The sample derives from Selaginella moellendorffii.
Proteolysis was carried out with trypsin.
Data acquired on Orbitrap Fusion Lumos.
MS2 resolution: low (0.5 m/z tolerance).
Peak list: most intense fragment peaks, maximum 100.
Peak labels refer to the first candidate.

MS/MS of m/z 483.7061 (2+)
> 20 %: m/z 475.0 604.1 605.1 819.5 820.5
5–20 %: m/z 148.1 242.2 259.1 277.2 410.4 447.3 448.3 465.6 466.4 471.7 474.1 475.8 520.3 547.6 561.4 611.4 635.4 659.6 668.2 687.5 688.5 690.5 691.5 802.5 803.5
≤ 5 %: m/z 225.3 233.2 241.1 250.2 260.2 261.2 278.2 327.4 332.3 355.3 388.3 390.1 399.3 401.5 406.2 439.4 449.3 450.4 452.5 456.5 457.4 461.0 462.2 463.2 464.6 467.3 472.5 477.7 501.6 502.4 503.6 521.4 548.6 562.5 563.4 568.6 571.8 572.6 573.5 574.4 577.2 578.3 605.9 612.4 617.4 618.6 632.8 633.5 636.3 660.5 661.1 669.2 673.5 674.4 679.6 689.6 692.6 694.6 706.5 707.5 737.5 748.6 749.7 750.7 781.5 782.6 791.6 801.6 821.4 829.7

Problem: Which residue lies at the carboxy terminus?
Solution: Glutamate [E].

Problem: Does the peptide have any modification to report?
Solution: No modification to report.

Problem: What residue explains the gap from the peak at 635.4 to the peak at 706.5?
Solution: The gap amounts to 71.1; the matching residue is alanine (A) at residue mass 71.0.

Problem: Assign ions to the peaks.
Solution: 277.2 y2 +EE, 406.2 y3 +E, 520.3 y4 +N, 635.4 y5 +D, 706.5 y6 +A, 819.5 y7 +I, 261.2 b2 +FI, 332.3 b3 +A, 447.3 b4 +D, 561.4 b5 +N, 690.5 b6 +E, 388.3 y3-H2O, 673.5 b6-NH3, 802.5 b7-NH3 or y7-NH3, 475.0 p-H2O++, 521.4 y4 M+1, 562.5 b5 M+1, 636.3 y5 M+1, 674.4 b6-NH3 M+1, 691.5 b6 M+1, 707.5 y6 M+1, 820.5 y7 M+1

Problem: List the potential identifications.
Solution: FIADNEEE (confidence 0.98)

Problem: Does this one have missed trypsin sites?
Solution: No missed cleavages.

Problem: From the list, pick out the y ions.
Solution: y2, y3, y4, y5, y6 and y7.

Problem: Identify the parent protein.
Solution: LHC-related protein (PsbS1-2, D8RZJ1), residues 259 to 266 (shared; other genes: 1).

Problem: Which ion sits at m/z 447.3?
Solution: mz=447.3; ion=b4; description=the first 4 residues (FIAD), charge 1+